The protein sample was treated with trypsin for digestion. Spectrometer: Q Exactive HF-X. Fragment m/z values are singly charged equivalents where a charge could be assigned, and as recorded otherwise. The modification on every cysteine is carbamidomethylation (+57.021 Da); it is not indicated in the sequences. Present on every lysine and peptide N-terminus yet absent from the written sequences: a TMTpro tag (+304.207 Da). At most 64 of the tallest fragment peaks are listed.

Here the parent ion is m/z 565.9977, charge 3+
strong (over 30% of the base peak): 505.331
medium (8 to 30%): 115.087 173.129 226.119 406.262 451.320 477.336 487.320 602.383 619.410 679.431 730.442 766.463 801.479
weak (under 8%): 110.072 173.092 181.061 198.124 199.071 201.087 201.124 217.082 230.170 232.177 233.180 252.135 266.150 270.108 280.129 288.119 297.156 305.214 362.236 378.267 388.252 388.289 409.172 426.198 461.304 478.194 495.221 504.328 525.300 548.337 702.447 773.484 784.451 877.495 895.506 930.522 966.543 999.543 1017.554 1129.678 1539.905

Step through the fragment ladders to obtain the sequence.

Converting the precursor at m/z 565.9977 (3+) to neutral mass gives 1694.971 Da.

Take water plus a proton (19.018) as the start and read the y series from the C-terminus:
y1 451.320: +432.302 = K(+304.21)
y3 679.431: +228.111 = a gap that may be D + L/I, or E + V, or M + P (this step gives no order)
y4 766.463: +87.032 = S
y5 895.506: +129.043 = E
y6 966.543: +71.037 = A
The last y ion falls 729.44 short of MH+, which corresponds to residues left unassigned

b fragments, read from the N-terminus, starting with one proton (1.007):
b1 406.262: +405.255 = T with the terminal +304.21
b2 505.331: +99.069 = V
b3 602.383: +97.052 = P
b4 730.442: +128.059 = Q
b5 801.479: +71.037 = A
b6 930.522: +129.043 = E
b7 1017.554: +87.032 = S
The whole peptide (MH+ - H2O) lies 660.41 above the last b ion, matching residues left unassigned

Sequence with mass gaps: TVPQAES[gap 228.111]K.

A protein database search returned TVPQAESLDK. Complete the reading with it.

The gap of 228.111 is LD, calculated 228.111.
The whole peptide comes to 1694.970 Da, against 1694.971 measured.

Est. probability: 0.99
Fragment assignments:
ion	m/z
y1	451.32
y3	679.43
y4	766.46
y5	895.51
y6	966.54
b1	406.26
b2	505.33
b3	602.38
b4	730.44
b5	801.48
b6	930.52
b7	1017.55
y2-H2O	548.34
y5-H2O	877.50
b2-H2O	487.32
b5-NH3	784.45
b7-H2O	999.54
a1	378.27
a2	477.34
a4	702.45
a5	773.48
int AE-CO	173.09
int SL-CO	173.13
int PQ-CO	198.12
int ES-H2O	199.07
int AE	201.09
int SL	201.12
int ES	217.08
int PQ	226.12
int AES-H2O	270.11
int AES	288.12
int PQA	297.16
int PQAE	426.20
cleaved tag	305.21